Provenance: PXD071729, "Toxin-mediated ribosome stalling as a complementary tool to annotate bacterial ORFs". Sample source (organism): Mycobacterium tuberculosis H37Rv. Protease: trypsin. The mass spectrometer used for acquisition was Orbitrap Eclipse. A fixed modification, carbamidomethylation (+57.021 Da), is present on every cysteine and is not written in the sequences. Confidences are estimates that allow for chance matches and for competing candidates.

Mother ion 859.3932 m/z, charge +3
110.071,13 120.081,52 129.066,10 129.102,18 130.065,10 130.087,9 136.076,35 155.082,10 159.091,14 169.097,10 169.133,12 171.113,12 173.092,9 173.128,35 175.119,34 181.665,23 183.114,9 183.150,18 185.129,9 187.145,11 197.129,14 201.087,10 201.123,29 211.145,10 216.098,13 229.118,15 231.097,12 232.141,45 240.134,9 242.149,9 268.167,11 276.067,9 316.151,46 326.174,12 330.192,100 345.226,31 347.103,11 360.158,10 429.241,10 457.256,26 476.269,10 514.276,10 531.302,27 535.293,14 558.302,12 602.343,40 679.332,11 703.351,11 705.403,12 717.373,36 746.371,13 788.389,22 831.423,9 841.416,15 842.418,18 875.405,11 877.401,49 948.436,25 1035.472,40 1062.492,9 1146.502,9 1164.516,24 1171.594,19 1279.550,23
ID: SLDLFTEITNYDESACDAWIGR (confidence 99%)
Modified residues: only the fixed ones
Elemental formula: C112H166N28O40S
Precursor error: +1.6 ppm
Bond coverage: 14 of 21
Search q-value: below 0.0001
Neutral mass: 2575.158 Da
Order taken from the database: S1-L2, F5-Y11
Annotation: 175.119: y1, 232.141: y2, 345.226: y3, 531.302: y4, 602.343: y5, 717.373: y6, 877.401: y7, 948.436: y8, 1035.472: y9, 1164.516: y10, 1279.550: y11, 201.123: b2, 316.151: b3, 429.241: b4, 514.276: y4-NH3, 1146.502: y10-H2O, 183.114: b2-H2O, 558.302: b5-H2O, 788.389: b7-H2O, 173.128: a2, 171.113: int. IG, 216.098: int. TN, 229.118: int. LD, 231.097: int. TE, 276.067: int. CD, 347.103: int. ACD, 120.081: imm. F, 136.076: imm. Y, 159.091: imm. W